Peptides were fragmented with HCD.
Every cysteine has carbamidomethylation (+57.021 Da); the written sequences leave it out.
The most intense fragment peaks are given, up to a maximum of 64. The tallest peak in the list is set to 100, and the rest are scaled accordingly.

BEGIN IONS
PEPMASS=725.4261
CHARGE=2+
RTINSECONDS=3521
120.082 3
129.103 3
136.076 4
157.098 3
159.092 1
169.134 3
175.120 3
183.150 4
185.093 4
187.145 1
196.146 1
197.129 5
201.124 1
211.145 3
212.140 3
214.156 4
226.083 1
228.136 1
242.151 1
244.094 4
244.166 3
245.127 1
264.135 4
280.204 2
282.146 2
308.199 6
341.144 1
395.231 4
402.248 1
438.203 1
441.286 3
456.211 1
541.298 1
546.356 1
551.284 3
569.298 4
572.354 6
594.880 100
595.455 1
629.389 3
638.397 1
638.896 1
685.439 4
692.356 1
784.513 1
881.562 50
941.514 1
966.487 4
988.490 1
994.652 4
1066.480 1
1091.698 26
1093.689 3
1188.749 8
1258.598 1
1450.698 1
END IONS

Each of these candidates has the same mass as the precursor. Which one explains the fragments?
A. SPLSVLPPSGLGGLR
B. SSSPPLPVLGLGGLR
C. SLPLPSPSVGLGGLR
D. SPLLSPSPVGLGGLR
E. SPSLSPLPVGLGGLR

Candidate B. Totals of matched b and y ions: 4 for A, 15 for B, 4 for C, 4 for D and 7 for E.

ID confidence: secure, 99%
Peak annotations:
175.120: y1
402.248: y4
572.354: y6
685.439: y7
784.513: y8
881.562: y9
441.286: y9++
994.652: y10
1091.698: y11
546.356: y11++
1188.749: y12
594.880: y12++
638.397: y13++
456.211: b5
569.298: b6
629.389: y13-H2O++
244.094: b3-H2O
341.144: b4-H2O
438.203: b5-H2O
551.284: b6-H2O
541.298: a6
157.098: int. SP-CO
169.134: int. PV-CO
183.150: int. PL-CO
185.093: int. SP
197.129: int. PV
211.145: int. PL
228.136: int. GLG
264.135: int. SPP-H2O
282.146: int. SPP
308.199: int. PPL
395.231: int. SPPL
638.896: y13++ isotope